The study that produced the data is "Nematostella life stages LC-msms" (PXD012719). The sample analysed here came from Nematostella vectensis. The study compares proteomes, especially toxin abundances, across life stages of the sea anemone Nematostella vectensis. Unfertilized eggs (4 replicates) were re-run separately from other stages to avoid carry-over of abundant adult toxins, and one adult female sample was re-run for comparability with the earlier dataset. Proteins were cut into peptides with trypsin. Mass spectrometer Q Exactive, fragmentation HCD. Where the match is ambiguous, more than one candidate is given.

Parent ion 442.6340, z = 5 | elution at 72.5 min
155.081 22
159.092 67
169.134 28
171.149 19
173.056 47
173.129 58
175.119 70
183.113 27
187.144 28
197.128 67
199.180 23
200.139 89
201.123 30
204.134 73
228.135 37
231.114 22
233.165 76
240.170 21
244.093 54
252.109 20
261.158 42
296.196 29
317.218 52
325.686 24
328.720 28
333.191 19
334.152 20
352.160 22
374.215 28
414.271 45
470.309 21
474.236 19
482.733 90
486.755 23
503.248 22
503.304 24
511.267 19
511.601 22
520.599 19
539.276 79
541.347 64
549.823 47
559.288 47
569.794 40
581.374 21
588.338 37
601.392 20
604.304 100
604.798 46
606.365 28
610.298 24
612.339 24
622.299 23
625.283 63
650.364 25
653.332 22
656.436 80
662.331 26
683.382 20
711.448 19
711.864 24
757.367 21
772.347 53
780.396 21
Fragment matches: y2 +GK = 204.13, y3 +I = 317.22, y4 +W = 503.30, y5 +F = 650.36, y5(2+) = 325.69, y9(2+) = 569.79, b8(2+) = 486.76, b11(2+) +VHD = 662.33, b12(2+) +V = 711.86, b13(2+) +H = 780.40, b13(3+) = 520.60, b11-H2O(2+) = 653.33, W immonium = 159.09
Proposed sequence: TKKENEELVHDVHFWIGK (90%)
Modifications: none
Chemical formula: C101H153N27O29
Calculated monoisotopic mass: 2208.1328 Da
Error: +0.4 ppm
Bond coverage: 8 of 17
From protein: Gelsolin-like domain-containing protein (NEMVEDRAFT_v1g243391, A7S7K4)
Protein positions: 80-97
Taxon: Nematostella vectensis
Precursor neutral mass: 2208.134 Da